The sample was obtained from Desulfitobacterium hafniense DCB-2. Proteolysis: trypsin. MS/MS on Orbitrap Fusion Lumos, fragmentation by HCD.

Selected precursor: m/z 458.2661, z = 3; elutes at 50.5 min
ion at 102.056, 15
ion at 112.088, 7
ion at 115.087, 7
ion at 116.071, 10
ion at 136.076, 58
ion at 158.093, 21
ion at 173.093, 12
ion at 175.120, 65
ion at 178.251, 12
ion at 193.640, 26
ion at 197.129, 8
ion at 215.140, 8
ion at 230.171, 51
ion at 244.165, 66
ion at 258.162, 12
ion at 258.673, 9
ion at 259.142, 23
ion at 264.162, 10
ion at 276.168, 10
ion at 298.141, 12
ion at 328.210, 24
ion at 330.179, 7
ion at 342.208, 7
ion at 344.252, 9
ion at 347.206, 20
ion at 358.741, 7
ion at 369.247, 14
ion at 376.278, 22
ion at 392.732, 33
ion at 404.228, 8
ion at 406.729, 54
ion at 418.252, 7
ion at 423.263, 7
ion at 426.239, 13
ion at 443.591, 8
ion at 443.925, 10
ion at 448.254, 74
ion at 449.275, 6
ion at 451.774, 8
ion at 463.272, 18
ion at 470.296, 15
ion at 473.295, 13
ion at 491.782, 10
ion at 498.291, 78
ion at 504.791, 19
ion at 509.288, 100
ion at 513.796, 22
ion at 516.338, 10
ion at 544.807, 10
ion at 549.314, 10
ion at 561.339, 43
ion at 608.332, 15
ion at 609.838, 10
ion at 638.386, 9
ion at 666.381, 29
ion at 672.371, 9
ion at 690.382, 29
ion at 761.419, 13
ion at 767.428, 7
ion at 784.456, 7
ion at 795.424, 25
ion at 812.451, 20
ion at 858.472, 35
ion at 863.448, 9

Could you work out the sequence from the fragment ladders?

For precursor m/z 458.2661 and charge 3+: neutral mass 1371.776 Da.

We read the y series from the C-terminus, starting from water plus a proton (19.018):
y1 175.120: +156.102 = R
y2 276.168: +101.048 = T
y3 347.206: +71.038 = A
y4 448.254: +101.048 = T
y5 561.339: +113.085 = L/I
y6 690.382: +129.043 = E
y7 761.419: +71.037 = A
y8 858.472: +97.053 = P
Interval from the last y ion to the full peptide (MH+): 514.31 = a gap, perhaps E + R, or V + W, after taking off the terminal +229.16

Reading, N- to C-terminus: [514.31 Da]PAELTATR (unresolved stretches are given as masses). L = Leu or Ile.

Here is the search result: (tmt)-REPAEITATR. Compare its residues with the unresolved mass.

514.31 = (tmt)-RE (calculated 514.307)
The whole peptide comes to 1371.767 Da, against 1371.776 measured.

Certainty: very high, 99%
Matched peaks: 102.056 (immonium E); 112.088 (immonium R-NH3); 158.093 (y1-NH3); 173.093 (internal TA); 175.120 (y1); 193.640 (b1²⁺); 197.129 (internal IT-H2O); 215.140 (internal IT); 230.171 (whole tag); 258.162 (b2²⁺); 259.142 (y2-NH3); 276.168 (y2); 298.141 (internal EPA); 330.179 (y3-NH3); 342.208 (b4²⁺); 347.206 (y3); 406.729 (b5²⁺); 448.254 (y4); 463.272 (b6²⁺); 498.291 (b2-NH3); 504.791 (b7-H2O²⁺); 513.796 (b7²⁺); 549.314 (b8²⁺); 561.339 (y5); 666.381 (b4-NH3); 672.371 (y6-H2O); 690.382 (y6); 761.419 (y7); 784.456 (a5); 795.424 (b5-NH3); 812.451 (b5); 858.472 (y8)